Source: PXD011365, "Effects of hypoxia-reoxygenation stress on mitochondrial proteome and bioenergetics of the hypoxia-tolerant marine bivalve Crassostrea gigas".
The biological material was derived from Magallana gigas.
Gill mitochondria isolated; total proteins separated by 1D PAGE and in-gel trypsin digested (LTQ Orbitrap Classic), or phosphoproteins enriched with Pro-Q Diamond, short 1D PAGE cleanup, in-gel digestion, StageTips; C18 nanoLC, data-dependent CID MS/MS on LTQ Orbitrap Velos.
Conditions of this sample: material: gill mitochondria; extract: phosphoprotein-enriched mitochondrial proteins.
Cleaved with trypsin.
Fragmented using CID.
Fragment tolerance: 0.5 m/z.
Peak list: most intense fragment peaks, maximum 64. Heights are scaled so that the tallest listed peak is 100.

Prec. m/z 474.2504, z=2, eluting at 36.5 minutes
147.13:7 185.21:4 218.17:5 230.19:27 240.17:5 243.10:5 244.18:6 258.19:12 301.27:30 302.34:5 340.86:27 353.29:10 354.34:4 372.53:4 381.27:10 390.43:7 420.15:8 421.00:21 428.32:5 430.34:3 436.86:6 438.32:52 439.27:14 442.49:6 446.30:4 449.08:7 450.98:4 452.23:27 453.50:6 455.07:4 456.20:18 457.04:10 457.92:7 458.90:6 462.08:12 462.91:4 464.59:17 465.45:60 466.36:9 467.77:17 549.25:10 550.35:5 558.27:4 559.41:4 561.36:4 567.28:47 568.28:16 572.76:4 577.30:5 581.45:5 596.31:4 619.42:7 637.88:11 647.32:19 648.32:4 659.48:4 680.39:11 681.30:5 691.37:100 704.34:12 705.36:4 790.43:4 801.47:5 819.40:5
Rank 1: [Gln->pyro-Glu]-QGVLEHGPK
Certainty: 99%
Other candidates: nothing close
Calculated mass: 946.4872 Da
Precursor neutral mass: 946.486 Da
Order not shown by the fragments: Q1-V3
Labelled peaks:
ion	m/z
y1	147.13
a3	240.17
y2	244.18
y3	301.27
y6(2+)	340.86
b4	381.27
y4	438.32
y4 iso1	439.27
parent-18(2+)	465.45
y5-18	549.25
y5	567.28
y5 iso1	568.28
b6	647.32
b6 iso1	648.32
y6	680.39
y6 iso1	681.30
b7	704.34
b7 iso1	705.36
b8	801.47